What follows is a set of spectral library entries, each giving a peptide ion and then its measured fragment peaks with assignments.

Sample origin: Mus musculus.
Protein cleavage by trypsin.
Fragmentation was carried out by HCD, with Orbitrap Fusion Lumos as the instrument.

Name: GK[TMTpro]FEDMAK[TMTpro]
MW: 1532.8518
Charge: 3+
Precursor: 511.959
• 101.0055	2
• 102.0549	3 <E immonium>
• 104.0530	6 <M immonium>
• 110.0710	4
• 120.0809	9 <F immonium>
• 136.0758	11
• 150.9882	4
• 169.1260	2
• 169.1337	33
• 171.0763	3
• 175.1189	4
• 178.2543	6
• 178.2643	14
• 185.0919	2
• 198.0876	2
• 200.1393	3
• 207.6429	3
• 208.0096	6
• 210.0251	4
• 213.0865	2
• 216.0981	16
• 217.1371	34
• 228.1340	2
• 230.1705	13
• 233.0957	4
• 245.1319	14
• 251.1134	2
• 284.1598	3
• 285.2006	2
• 294.1444	2
• 305.2153	14 <intact tag>
• 310.1979	6 <b3-H2O²⁺>
• 319.2037	2 <b3²⁺>
• 323.2247	9
• 325.8863	2
• 329.1286	3
• 329.1819	5
• 334.8829	4
• 346.1799	4
• 354.2133	2
• 362.2356	5
• 367.1978	2
• 371.2399	4
• 372.7316	3
• 377.5693	4
• 378.2375	3
• 379.2630	3
• 381.7378	4
• 383.7255	5 <b4²⁺>
• 388.2879	14
• 415.2014	3
• 419.2584	7
• 437.7903	2
• 438.2916	2
• 441.2379	5 <b5²⁺>
• 442.2125	2
• 442.3153	2
• 446.7667	5
• 450.3178	7
• 451.3204	100 <y1>
• 461.3043	4
• 462.7330	4
• 468.7606	5
• 490.3314	5 <b2>
• 498.3286	3
• 501.8214	2
• 502.3219	3
• 510.2727	2
• 522.3572	19 <y2>
• 535.3552	2
• 552.3663	2
• 564.4047	40
• 566.3536	2
• 571.3212	4
• 601.3635	2
• 605.3184	2
• 635.4448	2
• 650.3408	2
• 653.3976	6 <y3>
• 661.4199	9
• 677.4475	2
• 678.4481	20
• 686.3507	2
• 687.3512	2
• 689.3712	2
• 689.8778	3
• 697.3478	3
• 712.4309	3
• 719.3671	3
• 737.3726	2
• 762.4689	4
• 767.3378	2
• 768.4278	5 <y4>
• 779.4958	27
• 799.4319	3
• 800.4359	3
• 865.2982	5
• 866.2995	6
• 867.5019	3
• 881.4719	2 <b5>
Confidence in the match: 99%

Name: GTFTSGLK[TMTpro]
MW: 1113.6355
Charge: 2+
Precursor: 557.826
• 113.0709	1
• 120.0809	70 <F immonium>
• 120.0851	1
• 141.0660	3 <b2-H2O>
• 143.1179	2
• 145.0606	1 <internal-SG>
• 149.1476	1
• 159.0765	6 <b2>
• 161.0922	4 <internal-TS-CO>
• 171.0765	6 <internal-TS-H2O>
• 176.1071	6
• 178.2596	3
• 183.0762	1
• 186.0915	2
• 189.0872	4 <internal-TS>
• 203.1180	3
• 210.0879	1
• 221.1286	17 <internal-TF-CO>
• 228.0981	6 <internal-TSG-H2O>
• 230.1704	7
• 231.1130	9 <internal-TF-H2O>
• 233.1806	2
• 242.1134	1
• 243.1126	1
• 246.1086	4 <internal-TSG>
• 249.1236	17 <internal-TF>
• 258.1447	1 <internal-SGL>
• 260.1396	3
• 261.1238	1
• 282.7059	2
• 285.1194	2
• 288.1345	25 <b3-H2O>
• 294.1091	2
• 300.1346	3
• 305.2146	5 <intact tag>
• 306.1452	3 <b3>
• 310.1183	1
• 311.1354	2
• 318.1447	4 <internal-FTS-H2O>
• 328.1295	4
• 329.1448	2
• 330.1457	2
• 331.1979	2
• 332.1606	3 <internal-TFT-H2O>
• 336.1557	1 <internal-FTS>
• 344.1598	1
• 345.1563	2
• 345.7270	2 <y4-H2O²⁺>
• 350.1704	2 <internal-TFT>
• 356.1975	1
• 361.1876	3
• 362.1709	2
• 363.1666	1
• 369.1559	1
• 371.1716	2
• 374.2370	2
• 375.1663	2
• 387.2458	4
• 388.2880	4
• 389.1822	5 <b4-H2O>
• 393.1774	1 <internal-FTSG>
• 396.2520	2 <y5-H2O²⁺>
• 397.1509	2
• 407.1927	5 <b4>
• 413.1831	2
• 414.1788	2
• 430.2094	2
• 431.1919	3
• 432.1875	2
• 434.2928	1 <y1-NH3>
• 440.1935	1
• 441.1777	1
• 448.2206	1
• 450.3179	2
• 451.3203	100 <y1>
• 454.1718	2
• 458.2041	4
• 469.7859	3 <y6-H2O²⁺>
• 476.2145	4 <b5-H2O>
• 479.2953	1
• 515.2264	2
• 533.2372	3 <b6-H2O>
• 539.8142	1
• 564.4046	31 <y2>
• 566.2917	1
• 603.4137	1 <y3-H2O>
• 612.3339	1
• 621.4261	73 <y3>
• 628.3086	2
• 646.3199	2 <b7-H2O>
• 690.4479	5 <y4-H2O>
• 708.4583	76 <y4>
• 773.4856	3
• 791.4977	2 <y5-H2O>
• 809.5062	30 <y5>
• 819.4943	2
• 956.5754	2 <y6>
• 959.4973	1
Confidence in the match: 99%

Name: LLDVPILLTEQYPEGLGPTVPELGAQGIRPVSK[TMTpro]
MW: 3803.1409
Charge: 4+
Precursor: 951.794
• 136.0758	7 <Y immonium>
• 155.0813	3 <internal-GP>
• 171.1124	3 <internal-GL>
• 178.2538	2
• 178.2635	11
• 181.0973	9 <internal-PT-H2O>
• 183.1493	6 <internal-PI-CO>
• 187.1075	3 <internal-VS>
• 199.1079	9 <internal-PT>
• 199.1807	10 <a2>
• 211.1444	8 <internal-PI>
• 227.1029	11 <internal-PE>
• 227.1757	8 <b2>
• 228.1340	2 <internal-GLG>
• 230.1700	3
• 238.1190	10 <internal-GPT-H2O>
• 256.1292	8 <internal-GPT>
• 280.1658	5 <internal-PTV-H2O>
• 284.1243	17 <internal-PEG>
• 294.1816	5
• 298.1764	2 <internal-PTV>
• 305.2142	2 <intact tag>
• 309.1926	4
• 324.2284	13 <internal-PIL>
• 327.2023	2
• 328.1863	2 <internal-LDV>
• 337.1877	5
• 340.1867	2 <internal-PEL>
• 342.2024	28 <b3>
• 351.2028	3
• 359.1564	4 <internal-TEQ>
• 369.2142	7 <internal-LGPT>
• 397.2075	5 <internal-PEGL>
• 409.3185	2
• 413.2766	7 <a4>
• 418.2979	4
• 425.2403	2 <internal-LDVP>
• 426.2363	4
• 437.3124	7 <internal-PILL>
• 439.2561	3 <internal-VPEL>
• 441.2717	4 <b4>
• 451.3202	3 <y1>
• 454.2304	4 <internal-PEGLG>
• 507.2935	3
• 510.3306	2 <a5>
• 520.3506	2
• 522.2205	2 <internal-TEQY>
• 530.8439	2 <y7²⁺>
• 538.3244	3 <b5>
• 538.3594	3 <internal-PILLT>
• 550.3973	3
• 552.6658	3 <y13³⁺>
• 617.2936	2
• 634.3186	4
• 635.3094	3
• 651.4071	5 <b6>
• 652.3317	2
• 658.9031	7 <y10²⁺>
• 661.8889	2
• 665.4252	5
• 667.4028	2 <internal-PILLTE>
• 684.4332	2
• 715.4451	10 <y11²⁺>
• 723.4056	2
• 733.3852	3
• 734.4750	5 <y4>
• 748.3913	2
• 764.4949	5 <b7>
• 778.5081	4
• 779.9671	4 <y12²⁺>
• 795.4653	5
• 803.1317	2
• 819.9849	4 <y13-NH3²⁺>
• 827.9910	2
• 828.4930	100 <y13²⁺>
• 877.5770	3 <b8>
• 878.0275	7 <y14²⁺>
• 915.5159	5
• 916.5153	6
• 922.5101	2
• 928.5535	3 <y15²⁺>
• 958.5273	4
• 977.0780	22 <y16²⁺>
• 1005.5900	16 <y17²⁺>
• 1006.0899	22 <y17²⁺ M+1>
• 1060.6814	2 <y7>
• 1062.6309	3
• 1090.6475	3 <y19²⁺>
• 1195.1891	2
• 1203.6869	5 <y21²⁺>
• 1204.1902	7 <y21²⁺ M+1>
• 1285.7167	2
• 1316.7986	6 <y10>
• 1495.8441	4 <b13>
• 1496.8488	5 <b13 M+1>
• 1497.8456	6 <b13 M+2>
• 1498.8539	7 <b13 M+3>
• 1500.8567	7
• 1655.9780	14 <y13>
• 1799.0317	2
Confidence in the match: 99%

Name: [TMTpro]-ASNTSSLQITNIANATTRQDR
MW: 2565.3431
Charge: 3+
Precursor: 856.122
• 110.0708	7
• 112.0866	4 <R-NH3 immonium>
• 175.1191	58 <y1>
• 178.2537	6
• 178.2632	30
• 212.1023	7
• 216.0974	5
• 230.1702	14
• 232.1770	4
• 242.1495	6
• 290.1453	3 <y2>
• 305.2148	8 <intact tag>
• 323.2256	3
• 325.6929	4
• 329.1812	6 <internal-SLQ>
• 339.6909	4
• 343.1432	8
• 348.2574	11 <a1>
• 365.1958	8
• 374.2003	7
• 376.2526	11 <b1>
• 388.2886	4
• 408.7118	10
• 417.7181	14
• 424.2233	4 <y7²⁺>
• 451.3213	13
• 474.2605	11
• 508.2790	4
• 516.7641	4 <y9²⁺>
• 547.2949	4
• 573.3054	4 <y10²⁺>
• 577.3271	8 <b3>
• 598.3907	4
• 601.8184	7
• 603.8362	6
• 633.3125	4
• 653.3137	7
• 658.3295	4 <y5-NH3>
• 661.3060	8
• 678.3778	7 <b4>
• 759.3746	4 <y6-NH3>
• 760.3757	7
• 765.4113	14 <b5>
• 801.4217	6 <y14²⁺>
• 804.7667	4
• 828.9773	4
• 834.4278	17 <b6-H2O>
• 840.4578	7
• 841.4483	12
• 847.4368	4 <y7>
• 850.1229	8 <precursor-H2O³⁺>
• 850.4552	24 <precursor-NH3³⁺>
• 852.4397	22 <b6>
• 911.4949	8
• 923.4409	3
• 944.4590	11 <y8-NH3>
• 945.4866	4
• 947.5122	6 <b7-H2O>
• 965.5245	13 <b7>
• 971.4807	4
• 972.4881	6
• 986.0266	3
• 990.4969	3
• 1014.5071	3 <y9-H2O>
• 1015.4945	21 <y9-NH3>
• 1053.0428	5
• 1085.5364	6
• 1093.5859	13 <b8>
• 1096.0574	11 <y20²⁺>
• 1128.5824	9 <y10-NH3>
• 1131.5767	4
• 1132.0760	7
• 1138.5760	3
• 1160.5959	4
• 1165.5652	4
• 1169.1007	6
• 1169.6007	11
• 1173.5878	3
• 1175.0981	5
• 1182.1003	9
• 1184.1073	12
• 1186.5848	9
• 1189.6011	6
• 1190.1219	4
• 1195.1078	10
• 1195.6010	19
• 1202.6254	4
• 1203.6179	12
• 1204.1146	41
• 1204.6154	100
• 1204.7719	3
• 1206.1230	90
• 1218.6189	8
• 1242.6241	8 <y11-NH3>
• 1300.6565	5
• 1305.6210	3
• 1343.6715	14 <y12-NH3>
• 1360.6998	4 <y12>
• 1456.7532	6 <y13-NH3>
• 1584.8025	5 <y14-NH3>
Confidence in the match: 99%